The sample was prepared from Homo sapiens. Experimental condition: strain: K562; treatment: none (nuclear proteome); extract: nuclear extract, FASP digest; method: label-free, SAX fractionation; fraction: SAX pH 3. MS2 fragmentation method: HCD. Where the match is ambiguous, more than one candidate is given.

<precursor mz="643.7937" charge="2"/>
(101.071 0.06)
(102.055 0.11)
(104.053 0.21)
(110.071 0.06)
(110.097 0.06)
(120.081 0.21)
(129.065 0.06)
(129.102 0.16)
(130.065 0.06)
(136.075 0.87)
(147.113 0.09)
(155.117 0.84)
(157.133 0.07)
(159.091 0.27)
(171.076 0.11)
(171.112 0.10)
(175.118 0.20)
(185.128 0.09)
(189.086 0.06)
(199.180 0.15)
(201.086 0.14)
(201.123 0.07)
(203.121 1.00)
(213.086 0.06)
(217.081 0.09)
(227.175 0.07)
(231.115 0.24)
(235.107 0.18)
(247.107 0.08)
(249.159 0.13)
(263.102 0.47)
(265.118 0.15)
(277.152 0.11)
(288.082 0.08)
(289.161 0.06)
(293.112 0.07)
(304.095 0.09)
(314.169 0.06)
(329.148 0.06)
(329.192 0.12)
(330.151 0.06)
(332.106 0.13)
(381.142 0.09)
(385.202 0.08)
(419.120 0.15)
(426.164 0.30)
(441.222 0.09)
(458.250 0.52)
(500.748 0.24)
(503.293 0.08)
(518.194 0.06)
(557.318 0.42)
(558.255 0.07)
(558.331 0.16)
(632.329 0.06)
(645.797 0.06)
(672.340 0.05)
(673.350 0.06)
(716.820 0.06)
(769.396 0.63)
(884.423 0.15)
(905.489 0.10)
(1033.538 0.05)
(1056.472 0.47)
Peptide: VMGDDPDVPWR
Estimated confidence: 0.99
PTMs: none
Chemical formula: C56H83N15O18S
Calculated mass: 1285.5761 Da
Explained intensity: 42%
Bond coverage: 7 of 10
Measured neutral mass: 1285.573 Da
Assigned peaks: 203.12: a2, 769.40: y6, 458.25: y3, 1056.47: y9, 557.32: y4, 159.09: imm W, 231.12: b2, 104.05: imm M, 175.12: y1, 884.42: y7, 419.12: internal MGDD, 304.10: internal MGD, 441.22: y3-NH3, 385.20: y6++, 288.08: internal GDD, 518.19: b5, 672.34: y5